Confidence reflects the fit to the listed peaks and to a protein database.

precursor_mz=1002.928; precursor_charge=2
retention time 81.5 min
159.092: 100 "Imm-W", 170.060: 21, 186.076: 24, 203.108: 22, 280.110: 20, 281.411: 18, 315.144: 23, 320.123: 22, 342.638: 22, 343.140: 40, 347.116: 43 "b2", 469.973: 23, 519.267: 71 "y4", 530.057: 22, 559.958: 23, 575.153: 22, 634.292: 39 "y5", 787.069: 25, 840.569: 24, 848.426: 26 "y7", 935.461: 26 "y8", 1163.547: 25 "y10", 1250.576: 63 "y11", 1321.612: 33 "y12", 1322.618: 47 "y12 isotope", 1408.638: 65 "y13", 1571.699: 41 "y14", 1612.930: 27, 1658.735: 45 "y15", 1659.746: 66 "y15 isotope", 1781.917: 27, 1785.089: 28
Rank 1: WC[Carbamidomethyl]SYSASNNSTIDSAWR 0.99
Modifications: carbamidomethylation on C2; Calculated mass: 2003.8432 Da; Explained intensity: 61%; Source protein: E3 ubiquitin-protein ligase HUWE1 (huwe1, A0A8C4I1S7); Organism: Dicentrarchus labrax; Neutral mass: 2003.841 Da

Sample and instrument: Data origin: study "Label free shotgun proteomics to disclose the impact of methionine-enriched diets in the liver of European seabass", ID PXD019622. The sample originates from Dicentrarchus labrax. Proteins were subjected to digestion with trypsin. The experiment used Q Exactive as its mass spectrometer.